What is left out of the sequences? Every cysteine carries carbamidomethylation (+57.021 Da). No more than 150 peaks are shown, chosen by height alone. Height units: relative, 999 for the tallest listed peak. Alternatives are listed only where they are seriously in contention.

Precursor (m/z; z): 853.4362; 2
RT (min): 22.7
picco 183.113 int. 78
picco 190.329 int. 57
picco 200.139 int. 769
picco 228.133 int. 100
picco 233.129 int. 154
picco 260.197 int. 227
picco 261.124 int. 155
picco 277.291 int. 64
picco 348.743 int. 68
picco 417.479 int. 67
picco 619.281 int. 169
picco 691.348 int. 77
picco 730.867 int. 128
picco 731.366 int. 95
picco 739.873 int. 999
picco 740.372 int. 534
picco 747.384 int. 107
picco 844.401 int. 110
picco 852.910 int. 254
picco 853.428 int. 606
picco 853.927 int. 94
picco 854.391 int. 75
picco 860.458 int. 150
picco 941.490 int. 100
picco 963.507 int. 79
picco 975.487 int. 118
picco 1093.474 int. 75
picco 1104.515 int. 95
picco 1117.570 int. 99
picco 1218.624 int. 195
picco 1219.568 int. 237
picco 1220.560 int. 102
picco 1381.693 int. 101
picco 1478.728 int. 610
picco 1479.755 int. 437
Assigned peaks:
260.197 y2
619.281 y5
747.384 y6
860.458 y7
1117.570 y9
1218.624 y10
1381.693 y11
691.348 y11^2+
1478.728 y12
739.873 y12^2+
228.133 b2
730.867 y12-18^2+
941.490 b8-18
200.139 a2
853.428 precursor^2+
233.129 int PY-28
261.124 int PY
731.366 y12-18^2+ iso1
740.372 y12^2+ iso1
853.927 precursor^2+ iso1
Best hit: NIPYTEQLKDEDLK
Confidence: confident, 99%
Close rivals: none in contention
Monoisotopic mass: 1704.8570 Da
Mass error: +0.5 ppm
Bond coverage: 8 of 13
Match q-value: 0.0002
Protein match: Membrane-spanning 4-domains subfamily A member 14 (MS4A14, A0A8U0N6J8)
Residues: 306-319
Stretches of unproven order: N1-I2, E6-Q7, D10-D12, L13-K14

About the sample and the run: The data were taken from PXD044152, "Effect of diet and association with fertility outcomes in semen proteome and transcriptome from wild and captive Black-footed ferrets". The origin of the sample is Mustela nigripes. Sample details: material: semen (pooled by diet group); method: C18 nanoLC 60 min, Orbitrap Exploris 480, data-dependent acquisition. Proteolysis: trypsin.